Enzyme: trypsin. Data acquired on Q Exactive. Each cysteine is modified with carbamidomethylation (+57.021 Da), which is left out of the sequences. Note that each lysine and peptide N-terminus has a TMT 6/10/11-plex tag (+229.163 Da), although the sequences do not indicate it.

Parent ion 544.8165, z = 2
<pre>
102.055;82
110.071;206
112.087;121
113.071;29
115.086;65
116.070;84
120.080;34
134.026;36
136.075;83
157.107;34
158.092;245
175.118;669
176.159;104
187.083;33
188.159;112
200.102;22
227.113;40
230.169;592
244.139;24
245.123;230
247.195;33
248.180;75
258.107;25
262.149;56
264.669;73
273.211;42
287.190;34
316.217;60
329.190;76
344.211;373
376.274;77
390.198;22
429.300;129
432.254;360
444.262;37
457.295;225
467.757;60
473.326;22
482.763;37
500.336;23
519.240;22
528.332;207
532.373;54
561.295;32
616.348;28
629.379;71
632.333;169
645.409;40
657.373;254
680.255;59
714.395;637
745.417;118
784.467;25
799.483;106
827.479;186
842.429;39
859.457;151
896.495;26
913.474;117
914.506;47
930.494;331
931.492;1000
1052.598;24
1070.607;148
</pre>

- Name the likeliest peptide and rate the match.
  NIAEGLSR (confidence 99%)

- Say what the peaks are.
  175.118 → y1
714.395 → b5
230.169 → whole tag
344.211 → b1
432.254 → y4
657.373 → b4
158.092 → y1-NH3
245.123 → y2-NH3
457.295 → b2
528.332 → b3
827.479 → b6
632.333 → y6
429.300 → a2
112.087 → imm. R-NH3
745.417 → y7
799.483 → a6
102.055 → imm. E
629.379 → a4
316.217 → a1
262.149 → y2
914.506 → b7
157.107 → y1-H2O
561.295 → y5
896.495 → b7-H2O
258.107 → int(AEG)
244.139 → y2-H2O
500.336 → a3

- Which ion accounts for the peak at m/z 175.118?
  m/z: 175.118 | Ion: y1 | Description: the last residue (R), charge 1+